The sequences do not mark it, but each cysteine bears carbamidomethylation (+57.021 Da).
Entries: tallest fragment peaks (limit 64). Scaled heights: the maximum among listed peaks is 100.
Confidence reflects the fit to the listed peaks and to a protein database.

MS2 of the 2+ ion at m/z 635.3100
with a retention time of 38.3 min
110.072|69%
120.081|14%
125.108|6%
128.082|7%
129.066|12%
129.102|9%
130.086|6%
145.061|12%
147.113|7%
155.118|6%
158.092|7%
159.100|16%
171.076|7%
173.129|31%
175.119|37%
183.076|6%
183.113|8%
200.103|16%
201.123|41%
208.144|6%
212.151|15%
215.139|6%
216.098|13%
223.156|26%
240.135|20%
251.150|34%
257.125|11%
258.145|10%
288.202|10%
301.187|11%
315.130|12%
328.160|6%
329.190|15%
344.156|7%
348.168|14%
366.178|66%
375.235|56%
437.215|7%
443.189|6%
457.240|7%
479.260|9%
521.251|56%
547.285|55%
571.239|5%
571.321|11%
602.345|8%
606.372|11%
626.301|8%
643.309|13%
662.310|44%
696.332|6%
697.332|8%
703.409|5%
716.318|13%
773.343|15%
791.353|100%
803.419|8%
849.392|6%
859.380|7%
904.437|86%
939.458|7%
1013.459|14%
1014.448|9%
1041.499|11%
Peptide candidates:
1) DLHIEDGDSIR, confident
Error: +4.5 ppm; Share of listed intensity explained: 62%; Protein's organism: Homo sapiens; Order not fixed by the main ion series: D1-L2, G7-D8
Peak annotations: 110.072 = immonium H; 158.092 = y1-NH3; 175.119 = y1; 201.123 = a2; 223.156 = int(LH-CO); 251.150 = int(LH); 288.202 = y2; 348.168 = b3-H2O; 366.178 = b3; 375.235 = y3; 479.260 = b4; 521.251 = y9(2+); 547.285 = y5; 626.301 = p-H2O(2+); 662.310 = y6; 773.343 = y7-H2O; 791.353 = y7; 904.437 = y8; 1041.499 = y9

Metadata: Derived from Homo sapiens. The data were collected using HCD fragmentation.